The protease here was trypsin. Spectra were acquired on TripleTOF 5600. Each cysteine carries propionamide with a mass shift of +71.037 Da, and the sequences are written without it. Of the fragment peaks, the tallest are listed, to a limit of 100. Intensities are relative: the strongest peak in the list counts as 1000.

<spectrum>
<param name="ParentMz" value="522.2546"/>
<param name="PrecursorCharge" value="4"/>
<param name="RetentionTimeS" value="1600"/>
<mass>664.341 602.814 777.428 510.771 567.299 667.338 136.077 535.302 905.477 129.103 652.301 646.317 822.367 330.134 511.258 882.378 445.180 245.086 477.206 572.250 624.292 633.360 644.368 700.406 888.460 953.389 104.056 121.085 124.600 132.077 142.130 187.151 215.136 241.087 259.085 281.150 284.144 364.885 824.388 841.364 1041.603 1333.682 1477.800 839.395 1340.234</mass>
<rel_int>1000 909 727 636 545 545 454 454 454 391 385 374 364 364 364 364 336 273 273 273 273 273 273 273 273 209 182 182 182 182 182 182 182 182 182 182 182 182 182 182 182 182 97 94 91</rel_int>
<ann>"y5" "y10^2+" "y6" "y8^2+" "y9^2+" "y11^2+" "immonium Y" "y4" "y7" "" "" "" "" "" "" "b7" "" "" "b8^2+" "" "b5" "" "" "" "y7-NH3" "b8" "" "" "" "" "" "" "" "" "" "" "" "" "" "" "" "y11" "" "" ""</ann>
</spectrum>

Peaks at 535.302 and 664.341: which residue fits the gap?
A difference of 129.039 is observed; it matches glutamate (E), residue mass 129.043.

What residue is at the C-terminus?
Arginine, symbol R.

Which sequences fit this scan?
MKNSYEEALDQLETMKR [99%]

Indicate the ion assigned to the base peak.
m/z 664.341 corresponds to y5, i.e. the last 5 residues (ETMKR), charge 1+.

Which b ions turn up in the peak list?
b5, b7 and b8.

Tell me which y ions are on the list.
y4, y5, y6, y7, y8, y9, y10 and y11.

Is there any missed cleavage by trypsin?
After K2 and K16; 2 in total.